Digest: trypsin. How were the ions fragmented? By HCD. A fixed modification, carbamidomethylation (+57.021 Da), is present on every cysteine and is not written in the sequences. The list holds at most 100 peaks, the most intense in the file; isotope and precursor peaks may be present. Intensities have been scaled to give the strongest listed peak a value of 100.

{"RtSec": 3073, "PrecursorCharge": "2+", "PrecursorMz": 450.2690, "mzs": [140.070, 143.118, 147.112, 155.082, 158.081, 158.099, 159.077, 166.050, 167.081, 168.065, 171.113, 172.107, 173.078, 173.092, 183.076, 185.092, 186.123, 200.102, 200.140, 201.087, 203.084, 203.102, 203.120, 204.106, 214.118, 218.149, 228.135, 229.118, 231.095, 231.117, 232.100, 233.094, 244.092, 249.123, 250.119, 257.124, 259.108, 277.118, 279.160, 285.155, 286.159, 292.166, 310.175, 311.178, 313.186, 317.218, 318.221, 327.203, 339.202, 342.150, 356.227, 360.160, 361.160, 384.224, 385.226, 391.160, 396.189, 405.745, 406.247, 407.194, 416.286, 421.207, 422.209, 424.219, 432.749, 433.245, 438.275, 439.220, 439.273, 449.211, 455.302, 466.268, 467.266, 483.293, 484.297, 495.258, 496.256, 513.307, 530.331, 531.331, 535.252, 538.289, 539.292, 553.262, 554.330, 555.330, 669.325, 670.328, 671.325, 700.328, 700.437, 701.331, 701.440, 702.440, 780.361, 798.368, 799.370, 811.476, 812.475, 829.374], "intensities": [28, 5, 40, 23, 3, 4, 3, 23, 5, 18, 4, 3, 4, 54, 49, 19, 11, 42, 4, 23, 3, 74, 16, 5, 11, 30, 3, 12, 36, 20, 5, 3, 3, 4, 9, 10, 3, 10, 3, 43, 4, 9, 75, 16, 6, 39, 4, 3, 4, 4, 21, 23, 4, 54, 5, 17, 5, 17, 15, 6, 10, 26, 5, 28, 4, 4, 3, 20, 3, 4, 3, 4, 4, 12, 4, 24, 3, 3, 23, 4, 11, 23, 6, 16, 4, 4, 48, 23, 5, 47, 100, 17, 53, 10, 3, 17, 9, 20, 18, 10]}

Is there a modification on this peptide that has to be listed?
Modifications to report: none.

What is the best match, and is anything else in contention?
AQGINVVAK
Conf.: 0.99
Next best: none found

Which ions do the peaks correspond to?
147.11 = y1; 172.11 = a2; 183.08 = b2-NH3; 200.10 = b2; 200.14 = y2-H2O; 218.15 = y2; 257.12 = b3; 285.16 = int GIN; 286.16 = int GIN iso1; 313.19 = int NVV; 317.22 = y3; 318.22 = y3 iso1; 327.20 = int INV; 384.22 = int GINV; 385.23 = int GINV iso1; 416.29 = y4; 513.31 = y5-NH3; 530.33 = y5; 531.33 = y5 iso1; 700.44 = y7; 701.44 = y7 iso1; 702.44 = y7 iso2

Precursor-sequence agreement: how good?
The error is -0.2 ppm relative to the theoretical m/z of 450.2691.